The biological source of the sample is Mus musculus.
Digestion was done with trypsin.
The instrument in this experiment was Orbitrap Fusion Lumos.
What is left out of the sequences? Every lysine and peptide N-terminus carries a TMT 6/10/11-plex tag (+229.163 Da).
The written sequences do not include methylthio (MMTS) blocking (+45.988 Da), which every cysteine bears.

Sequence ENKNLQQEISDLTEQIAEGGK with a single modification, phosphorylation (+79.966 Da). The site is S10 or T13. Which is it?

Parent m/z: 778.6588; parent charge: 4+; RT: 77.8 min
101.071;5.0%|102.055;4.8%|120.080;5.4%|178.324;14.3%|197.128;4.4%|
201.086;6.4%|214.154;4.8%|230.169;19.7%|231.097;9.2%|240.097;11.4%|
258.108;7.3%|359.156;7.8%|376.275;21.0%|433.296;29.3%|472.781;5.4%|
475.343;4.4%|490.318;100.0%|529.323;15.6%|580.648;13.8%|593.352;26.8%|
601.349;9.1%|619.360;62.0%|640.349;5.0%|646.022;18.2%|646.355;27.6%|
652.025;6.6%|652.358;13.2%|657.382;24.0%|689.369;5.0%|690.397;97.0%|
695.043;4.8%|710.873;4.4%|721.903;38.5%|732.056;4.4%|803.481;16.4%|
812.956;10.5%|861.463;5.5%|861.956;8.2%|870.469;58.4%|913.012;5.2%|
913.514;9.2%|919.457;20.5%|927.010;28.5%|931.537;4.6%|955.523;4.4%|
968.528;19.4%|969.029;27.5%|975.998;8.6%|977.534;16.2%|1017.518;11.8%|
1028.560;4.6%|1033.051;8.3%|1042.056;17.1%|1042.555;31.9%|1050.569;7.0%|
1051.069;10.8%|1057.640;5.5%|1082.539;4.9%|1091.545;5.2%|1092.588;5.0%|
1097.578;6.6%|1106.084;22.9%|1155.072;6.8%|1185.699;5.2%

A modification at S10 accounts for b11 2+ at 919.457 and b12 2+ at 975.998, whereas one at T13 does not. The residue carrying it is S10: ENKNLQQEIS[Phospho]DLTEQIAEGGK.

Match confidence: secure
Annotated peaks: [(101.07, "imm Q"), (102.06, "imm E"), (201.09, "AE internal"), (230.17, "cleaved tag"), (231.10, "TE internal"), (240.10, "QE-H2O internal"), (258.11, "QE internal"), (359.16, "TEQ internal"), (376.28, "y1"), (433.30, "y2"), (472.78, "b4 2+"), (490.32, "y3"), (529.32, "b5 2+"), (593.35, "b6 2+"), (601.35, "y4-H2O"), (619.36, "y4"), (657.38, "b7 2+"), (690.40, "y5"), (721.90, "b8 2+"), (803.48, "y6"), (812.96, "b10-H3PO4 2+"), (870.47, "b11-H3PO4 2+"), (919.46, "b11 2+"), (927.01, "b12-H3PO4 2+"), (931.54, "y7"), (976.00, "b12 2+"), (977.53, "b13-H3PO4 2+"), (1017.52, "b13-H2O 2+"), (1042.06, "b14-H3PO4 2+"), (1042.56, "b14-H3PO4 2+ iso1"), (1057.64, "b5"), (1082.54, "b14-NH3 2+"), (1106.08, "b15-H3PO4 2+"), (1155.07, "b15 2+"), (1185.70, "b6")]